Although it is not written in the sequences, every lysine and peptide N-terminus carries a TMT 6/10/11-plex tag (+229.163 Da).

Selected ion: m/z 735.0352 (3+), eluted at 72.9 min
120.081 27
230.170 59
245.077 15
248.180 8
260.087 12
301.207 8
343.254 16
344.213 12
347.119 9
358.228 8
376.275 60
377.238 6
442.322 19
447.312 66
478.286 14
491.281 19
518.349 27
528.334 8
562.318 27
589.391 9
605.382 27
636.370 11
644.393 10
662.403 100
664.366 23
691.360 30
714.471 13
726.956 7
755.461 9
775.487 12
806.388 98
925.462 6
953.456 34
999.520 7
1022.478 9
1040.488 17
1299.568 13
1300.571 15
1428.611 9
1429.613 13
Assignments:
376.275  y1 +K
447.312  y2 +A
518.349  y3 +A
605.382  y4 +S
662.403  y5 +G
775.487  y6 +I
344.213  b1 +N
491.281  b2 +F
562.318  b3 +A
691.360  b4 +E
806.388  b5 +D
953.456  b6 +F
1040.488  b7 +S
1299.568  b10 +SGD
1428.611  b11 +E
644.393  y5-H2O
1022.478  b7-H2O
925.462  a6
245.077  int(ED)
260.087  int(SGD)
347.119  int(SSGD)
120.081  imm F
230.170  tag ion
1300.571  b10 13C
1429.613  b11 13C
Best hit: NFAEDFSSGDEIGSAAK
Confidence: 99%
Modifications: only the fixed ones
Formula: C90[13C]8H149N21[15N]2O34
Matched intensity: 82%
From protein: Epidermal growth factor receptor pathway substrate clone 15, isoform A (Eps-15, Q9W111)
Residues: 1019-1035
Species: Drosophila melanogaster
Measured neutral mass: 2202.084 Da
Order not shown by the fragments: S8-D10

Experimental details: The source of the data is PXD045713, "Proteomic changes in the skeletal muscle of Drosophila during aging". The material is from Drosophila melanogaster. Cleavage enzyme: trypsin. Instrument: Orbitrap Fusion (fragmentation by HCD).